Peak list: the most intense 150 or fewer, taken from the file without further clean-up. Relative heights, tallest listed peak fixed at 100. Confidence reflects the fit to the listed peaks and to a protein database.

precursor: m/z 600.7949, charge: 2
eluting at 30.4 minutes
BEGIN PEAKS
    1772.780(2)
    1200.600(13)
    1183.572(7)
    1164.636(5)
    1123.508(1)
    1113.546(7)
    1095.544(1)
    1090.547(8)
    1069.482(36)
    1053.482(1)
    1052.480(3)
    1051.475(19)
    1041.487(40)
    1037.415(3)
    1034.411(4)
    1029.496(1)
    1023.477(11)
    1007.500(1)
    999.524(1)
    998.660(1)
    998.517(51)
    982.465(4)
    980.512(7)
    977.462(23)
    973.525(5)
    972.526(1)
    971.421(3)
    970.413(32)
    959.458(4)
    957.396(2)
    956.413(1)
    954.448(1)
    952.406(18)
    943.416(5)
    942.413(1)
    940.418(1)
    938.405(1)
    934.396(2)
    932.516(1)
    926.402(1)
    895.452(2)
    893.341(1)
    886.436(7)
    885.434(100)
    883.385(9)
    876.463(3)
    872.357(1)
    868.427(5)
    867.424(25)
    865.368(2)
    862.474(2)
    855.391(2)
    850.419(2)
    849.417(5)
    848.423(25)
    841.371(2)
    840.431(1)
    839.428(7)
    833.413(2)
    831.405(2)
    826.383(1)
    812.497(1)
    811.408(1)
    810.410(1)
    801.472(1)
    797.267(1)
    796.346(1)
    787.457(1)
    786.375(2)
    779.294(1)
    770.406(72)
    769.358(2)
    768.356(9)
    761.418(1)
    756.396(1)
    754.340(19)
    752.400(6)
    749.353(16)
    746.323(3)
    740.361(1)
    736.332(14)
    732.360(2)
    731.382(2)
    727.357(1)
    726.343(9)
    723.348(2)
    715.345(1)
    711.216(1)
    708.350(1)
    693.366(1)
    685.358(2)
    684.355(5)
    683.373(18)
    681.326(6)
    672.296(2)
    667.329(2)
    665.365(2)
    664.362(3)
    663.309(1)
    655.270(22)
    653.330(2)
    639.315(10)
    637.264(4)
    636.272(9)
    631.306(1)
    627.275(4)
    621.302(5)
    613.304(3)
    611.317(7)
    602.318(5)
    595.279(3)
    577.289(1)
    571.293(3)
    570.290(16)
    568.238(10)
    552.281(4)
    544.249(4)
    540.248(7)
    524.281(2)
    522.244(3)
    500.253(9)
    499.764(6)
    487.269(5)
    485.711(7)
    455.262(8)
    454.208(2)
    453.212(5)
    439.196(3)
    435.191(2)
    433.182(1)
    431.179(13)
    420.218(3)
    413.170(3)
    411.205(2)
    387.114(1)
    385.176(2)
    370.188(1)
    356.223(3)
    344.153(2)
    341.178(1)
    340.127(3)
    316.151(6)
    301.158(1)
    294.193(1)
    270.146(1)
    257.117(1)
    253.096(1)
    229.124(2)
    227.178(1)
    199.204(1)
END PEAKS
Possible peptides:
#1 SDLDSLDHSVL - high
Calculated monoisotopic mass: 1199.5670 Da; Precursor error: +6.9 ppm; Share of listed intensity explained: 57%; Cleavage: one end was not made by the enzyme
Ion assignments: {"455.262": "y4", "570.290": "y5", "683.373": "y6", "770.406": "y7", "885.434": "y8", "998.517": "y9", "499.764": "y9 2+", "1113.546": "y10", "316.151": "b3", "431.179": "b4", "746.323": "b7", "883.385": "b8", "970.413": "b9", "485.711": "b9 2+", "1069.482": "b10", "552.281": "y5-H2O", "752.400": "y7-H2O", "867.424": "y8-H2O", "980.512": "y9-H2O", "1095.544": "y10-H2O", "413.170": "b4-H2O", "865.368": "b8-H2O", "952.406": "b9-H2O", "1051.475": "b10-H2O", "855.391": "a8", "942.413": "a9", "1041.487": "a10", "253.096": "internal DH", "340.127": "internal DHS", "439.196": "internal DHSV", "453.212": "internal SLDH", "571.293": "y5 isotope", "868.427": "y8-H2O isotope", "886.436": "y8 isotope", "971.421": "b9 isotope", "999.524": "y9 isotope", "1052.480": "b10-H2O isotope", "1053.482": "b10-H2O 2nd isotope"}

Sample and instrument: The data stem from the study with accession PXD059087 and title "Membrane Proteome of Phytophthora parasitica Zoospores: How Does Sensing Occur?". The sample material stems from Phytophthora nicotianae. Recorded for this sample: material: zoospore flagella membrane fraction; time: zoospore stage; medium: V8 liquid medium, then 2% water agar for 7 days, zoospores released in water; extract: membrane-enriched (Mem-PER), SDS-PAGE gel band in-gel tryptic digest. The proteins had been digested by trypsin. Mass spectrometer: timsTOF Pro.